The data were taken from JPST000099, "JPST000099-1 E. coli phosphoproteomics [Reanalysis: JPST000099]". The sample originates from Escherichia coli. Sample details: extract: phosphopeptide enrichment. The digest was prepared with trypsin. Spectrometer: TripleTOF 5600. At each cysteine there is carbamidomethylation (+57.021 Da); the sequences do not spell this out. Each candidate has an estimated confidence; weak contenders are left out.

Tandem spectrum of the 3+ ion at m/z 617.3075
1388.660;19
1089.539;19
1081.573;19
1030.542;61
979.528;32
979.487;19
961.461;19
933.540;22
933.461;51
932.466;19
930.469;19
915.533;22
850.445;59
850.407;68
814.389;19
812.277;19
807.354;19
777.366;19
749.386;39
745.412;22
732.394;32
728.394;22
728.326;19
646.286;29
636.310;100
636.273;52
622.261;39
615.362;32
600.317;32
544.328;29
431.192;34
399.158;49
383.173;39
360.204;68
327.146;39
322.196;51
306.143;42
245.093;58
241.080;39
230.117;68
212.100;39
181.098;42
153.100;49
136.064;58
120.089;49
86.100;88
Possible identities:
- TQLQDAVPM(ox)TLGQEFR [very likely]
Modifications: oxidation on M9; Formula: C79H128N22O27S; Calculated mass: 1848.9040 Da; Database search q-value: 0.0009; Organism: Escherichia coli; Stretches of unproven order: T1-Q2, L3-M9, G12-R16
Matched peaks:
636.310  y(5)
749.386  y(6)
850.445  y(7)
230.117  b(2)
212.100  b(2)-H2O